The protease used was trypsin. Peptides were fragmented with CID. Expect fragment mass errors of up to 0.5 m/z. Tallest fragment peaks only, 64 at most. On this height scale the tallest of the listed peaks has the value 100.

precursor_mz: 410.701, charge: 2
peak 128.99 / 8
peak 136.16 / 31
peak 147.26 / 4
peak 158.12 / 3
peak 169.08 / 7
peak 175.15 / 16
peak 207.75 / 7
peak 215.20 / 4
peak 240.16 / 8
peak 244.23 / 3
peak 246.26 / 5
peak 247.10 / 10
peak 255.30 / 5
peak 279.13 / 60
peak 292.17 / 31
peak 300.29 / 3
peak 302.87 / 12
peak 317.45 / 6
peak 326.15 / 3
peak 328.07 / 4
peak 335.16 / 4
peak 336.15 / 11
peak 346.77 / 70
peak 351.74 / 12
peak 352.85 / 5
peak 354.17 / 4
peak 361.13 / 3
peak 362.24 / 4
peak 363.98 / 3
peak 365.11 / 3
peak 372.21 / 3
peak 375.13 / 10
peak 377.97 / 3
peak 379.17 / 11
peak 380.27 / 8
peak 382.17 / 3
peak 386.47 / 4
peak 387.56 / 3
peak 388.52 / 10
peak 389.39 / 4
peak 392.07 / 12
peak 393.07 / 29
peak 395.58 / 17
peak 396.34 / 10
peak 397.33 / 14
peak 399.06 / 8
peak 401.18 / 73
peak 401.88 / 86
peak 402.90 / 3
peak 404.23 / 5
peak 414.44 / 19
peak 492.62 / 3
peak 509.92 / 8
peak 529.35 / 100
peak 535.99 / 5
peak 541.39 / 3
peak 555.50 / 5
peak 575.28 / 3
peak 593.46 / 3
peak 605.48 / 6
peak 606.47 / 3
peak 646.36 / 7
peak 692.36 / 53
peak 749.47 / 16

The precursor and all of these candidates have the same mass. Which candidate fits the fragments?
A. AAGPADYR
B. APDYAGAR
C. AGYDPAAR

C fits best. Matched b and y ions stand at 4 for A, 8 for B and 14 for C.

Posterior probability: 0.99
Fragment ions: 128.99 [b_2+] | 136.16 [immonium Y] | 158.12 [y_1-NH3+] | 175.15 [y_1+] | 246.26 [y_2+] | 292.17 [b_3+] | 300.29 [y_3-NH3+] | 346.77 [y_6++] | 375.13 [y_7++] | 379.17 [a_4+] | 397.33 [y_4-NH3+] | 401.88 [precursor-H2O++] | 414.44 [y_4+] | 529.35 [y_5+] | 575.28 [b_6+] | 646.36 [b_7+] | 692.36 [y_6+] | 749.47 [y_7+]